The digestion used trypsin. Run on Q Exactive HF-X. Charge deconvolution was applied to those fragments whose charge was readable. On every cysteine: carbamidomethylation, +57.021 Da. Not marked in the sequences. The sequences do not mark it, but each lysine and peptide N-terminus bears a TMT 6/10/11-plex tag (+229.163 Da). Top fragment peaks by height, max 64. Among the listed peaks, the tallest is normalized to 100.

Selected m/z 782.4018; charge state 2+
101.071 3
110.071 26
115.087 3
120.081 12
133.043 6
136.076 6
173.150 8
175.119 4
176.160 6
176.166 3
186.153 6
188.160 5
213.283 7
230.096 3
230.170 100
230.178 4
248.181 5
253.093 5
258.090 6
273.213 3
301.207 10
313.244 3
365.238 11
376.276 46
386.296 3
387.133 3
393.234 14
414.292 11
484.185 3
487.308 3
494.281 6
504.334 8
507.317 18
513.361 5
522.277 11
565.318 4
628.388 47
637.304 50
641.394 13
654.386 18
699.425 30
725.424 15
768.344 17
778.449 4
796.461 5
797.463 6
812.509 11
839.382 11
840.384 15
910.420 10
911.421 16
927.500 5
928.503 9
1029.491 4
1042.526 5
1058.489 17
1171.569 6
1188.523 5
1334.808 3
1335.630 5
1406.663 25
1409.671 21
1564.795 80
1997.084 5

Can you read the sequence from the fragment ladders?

At charge 2+, a precursor m/z of 782.4018 gives a neutral mass of 1562.789 Da.

y ions in order from the C-terminus, measured from water plus a proton (19.018):
y1 376.276: +357.258 = K(+229.16)
y2 507.317: +131.041 = M
y3 654.386: +147.069 = F
y4 725.424: +71.038 = A
y5 796.461: +71.037 = A
y6 927.500: +131.039 = M
y7 1042.526: +115.026 = D
y8 1171.569: +129.043 = E
From the final y ion to the whole peptide (MH+): 392.23 = Y with the terminal +229.16

b-ion ladder, read starting at the N-terminus, from a single proton (1.007):
b1 393.234: +392.227 = Y with the terminal +229.16
b2 522.277: +129.043 = E
b3 637.304: +115.027 = D
b4 768.344: +131.040 = M
b5 839.382: +71.038 = A
b6 910.420: +71.038 = A
b8 1188.523: +278.103 = possibly D + Y, or F + M
The whole peptide (MH+ - H2O) lies 357.26 above the last b ion, matching K(+229.16)

It matches YEDMAAFMK, which is 1562.788 Da by calculation.

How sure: confident
Peak annotations: 120.081 imm F | 136.076 imm Y | 230.170 whole tag | 365.238 a1 | 376.276 y1 | 393.234 b1 | 494.281 a2 | 507.317 y2 | 522.277 b2 | 637.304 b3 | 654.386 y3 | 725.424 y4 | 768.344 b4 | 796.461 y5 | 839.382 b5 | 910.420 b6 | 927.500 y6 | 1042.526 y7 | 1171.569 y8 | 1188.523 b8